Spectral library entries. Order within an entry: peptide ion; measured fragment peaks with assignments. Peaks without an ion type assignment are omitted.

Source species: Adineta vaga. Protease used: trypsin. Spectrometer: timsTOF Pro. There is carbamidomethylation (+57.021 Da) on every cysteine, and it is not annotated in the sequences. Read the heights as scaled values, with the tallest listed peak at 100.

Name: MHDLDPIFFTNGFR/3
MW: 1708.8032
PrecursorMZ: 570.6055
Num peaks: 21
306.628 3 b5²⁺
326.171 4 internal LDP
362.184 6 y3-NH3
379.205 3 y3
384.133 5 b3
476.226 5 y4-NH3
481.204 9 internal HDLD
493.252 22 y4
577.270 3 y5-NH3
594.236 19 b5-H2O
594.301 84 y5
612.246 100 b5
709.293 64 b6
723.348 14 y6-H2O
741.368 65 y6
794.391 12 a7
822.382 50 b7
870.434 8 y7-H2O
871.412 4 y7-NH3
888.437 89 y7
969.453 8 b8
Estimated confidence: 99%

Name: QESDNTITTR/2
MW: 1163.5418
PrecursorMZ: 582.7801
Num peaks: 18
258.108 7 b2
276.169 7 y2
328.115 6 b3-NH3
360.188 5 y3-NH3
377.216 39 y3
444.210 10 internal DNTI
490.300 38 y4
557.177 10 b5-NH3
591.346 44 y5
658.229 26 b6-NH3
688.365 24 y6-NH3
705.393 40 y6
803.389 7 y7-NH3
820.417 40 y7
889.448 6 y8-H2O
907.449 100 y8
1018.476 7 y9-H2O
1036.489 24 y9
Estimated confidence: 99%

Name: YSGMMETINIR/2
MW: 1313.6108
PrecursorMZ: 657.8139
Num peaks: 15
288.203 7 y2
290.114 12 b3-H2O
308.128 9 b3
402.251 12 y3
515.333 17 y4
570.213 8 b5
616.381 70 y5
728.396 33 y6-NH3
745.420 72 y6
858.436 7 y7-H2O
876.461 100 y7
1007.495 29 y8
1064.525 94 y9
1151.560 29 y10
1314.627 71 precursor
Estimated confidence: 99%

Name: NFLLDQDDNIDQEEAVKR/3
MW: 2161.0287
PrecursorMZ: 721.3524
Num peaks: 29
234.124 14 a2
262.114 6 b2
303.211 4 y2
347.209 3 a3
358.178 6 b3-NH3
375.203 28 b3
402.286 6 y3
458.187 5 internal DDNI
473.322 7 y4
488.281 3 b4
602.360 10 y5
603.312 6 b5
715.679 8 precursor-NH3³⁺
731.406 4 y6
859.468 22 y7
885.421 20 y15-H2O²⁺
961.427 3 b8
974.489 18 y8
1201.618 6 y10
1316.633 10 y11
1431.676 19 y12
1542.709 19 y13-NH3
1559.735 21 y13
1656.751 13 y14-H2O
1674.755 73 y14
1787.841 100 y15
1883.911 9 y16-NH3
1900.927 71 y16
2048.001 11 y17
Estimated confidence: 99%